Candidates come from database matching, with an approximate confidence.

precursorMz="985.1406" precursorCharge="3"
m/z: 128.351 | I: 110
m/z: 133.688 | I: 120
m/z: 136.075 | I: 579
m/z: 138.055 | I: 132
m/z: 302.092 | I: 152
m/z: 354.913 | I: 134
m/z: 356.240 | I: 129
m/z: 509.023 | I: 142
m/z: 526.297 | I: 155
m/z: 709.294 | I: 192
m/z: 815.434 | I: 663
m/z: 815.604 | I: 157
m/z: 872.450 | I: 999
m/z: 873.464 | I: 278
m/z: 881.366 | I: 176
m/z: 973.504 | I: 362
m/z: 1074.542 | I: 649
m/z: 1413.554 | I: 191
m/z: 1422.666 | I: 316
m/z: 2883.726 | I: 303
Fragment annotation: 872.45 y10; 815.43 y9; 1074.54 y12; 136.08 Y immonium; 973.50 y11
Candidate: IPHMPTTGYYDAALGYQTTGPATSLGGGR - low, 60%

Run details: Sample organism: Apis mellifera. Proteins were subjected to digestion with trypsin. Measured on Q Exactive.